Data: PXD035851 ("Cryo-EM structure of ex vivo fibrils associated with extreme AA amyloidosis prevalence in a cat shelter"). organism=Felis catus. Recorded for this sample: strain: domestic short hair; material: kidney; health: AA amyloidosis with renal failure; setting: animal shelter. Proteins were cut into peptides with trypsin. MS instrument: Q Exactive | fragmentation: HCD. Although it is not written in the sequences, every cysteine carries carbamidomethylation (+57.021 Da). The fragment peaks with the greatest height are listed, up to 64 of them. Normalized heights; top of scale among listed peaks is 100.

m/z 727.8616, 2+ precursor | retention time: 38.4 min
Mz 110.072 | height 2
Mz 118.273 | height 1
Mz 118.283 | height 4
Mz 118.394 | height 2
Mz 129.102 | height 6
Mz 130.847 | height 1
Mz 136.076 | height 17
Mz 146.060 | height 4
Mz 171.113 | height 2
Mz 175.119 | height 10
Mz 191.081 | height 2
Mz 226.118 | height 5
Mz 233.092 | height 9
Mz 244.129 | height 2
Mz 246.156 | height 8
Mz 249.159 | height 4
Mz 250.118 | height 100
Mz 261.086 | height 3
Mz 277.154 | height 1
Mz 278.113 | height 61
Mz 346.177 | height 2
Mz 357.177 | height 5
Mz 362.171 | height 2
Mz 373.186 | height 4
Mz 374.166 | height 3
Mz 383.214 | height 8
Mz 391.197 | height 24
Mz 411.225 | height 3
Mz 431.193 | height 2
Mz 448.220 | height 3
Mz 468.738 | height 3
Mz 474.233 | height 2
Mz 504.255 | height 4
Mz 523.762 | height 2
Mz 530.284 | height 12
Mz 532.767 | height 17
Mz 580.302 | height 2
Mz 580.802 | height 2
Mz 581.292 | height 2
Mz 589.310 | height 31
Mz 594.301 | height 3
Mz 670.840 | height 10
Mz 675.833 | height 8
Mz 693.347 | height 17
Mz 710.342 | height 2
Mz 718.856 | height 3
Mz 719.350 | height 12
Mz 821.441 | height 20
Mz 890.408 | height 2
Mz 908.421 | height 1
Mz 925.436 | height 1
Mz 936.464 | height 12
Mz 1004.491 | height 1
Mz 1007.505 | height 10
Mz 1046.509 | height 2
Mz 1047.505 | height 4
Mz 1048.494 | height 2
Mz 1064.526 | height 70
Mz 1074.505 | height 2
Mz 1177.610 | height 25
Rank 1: NYIGADKYFHAR (confidence 99%)
Chemical formula: C67H95N19O18; Theoretical neutral mass: 1453.7102 Da; Error: -1.1 ppm; Matched intensity: 90%; Bond coverage: 11 of 11; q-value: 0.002; Observed mass: 1453.709 Da; Residues the ladder does not order: none
Annotated peaks:
m/z 110.072: imm(H)
m/z 136.076: imm(Y)
m/z 171.113: internal IG
m/z 175.119: y1
m/z 244.129: internal DK
m/z 246.156: y2
m/z 249.159: internal YI-CO
m/z 250.118: a2
m/z 261.086: b2-NH3
m/z 277.154: internal YI
m/z 278.113: b2
m/z 357.177: internal IGAD
m/z 373.186: b3-H2O
m/z 374.166: b3-NH3
m/z 383.214: y3
m/z 391.197: b3
m/z 411.225: y6++
m/z 431.193: b4-NH3
m/z 448.220: b4
m/z 468.738: y7++
m/z 504.255: y8++
m/z 523.762: y9-H2O++
m/z 530.284: y4
m/z 532.767: y9++
m/z 580.302: y10-H2O++
m/z 580.802: y10-H2O++ 13C
m/z 589.310: y10++
m/z 670.840: y11++
m/z 693.347: y5
m/z 718.856: p-H2O++
m/z 719.350: p-NH3++
m/z 821.441: y6
m/z 908.421: b8-NH3
m/z 925.436: b8
m/z 936.464: y7
m/z 1007.505: y8
m/z 1046.509: y9-H2O
m/z 1047.505: y9-NH3
m/z 1064.526: y9
m/z 1177.610: y10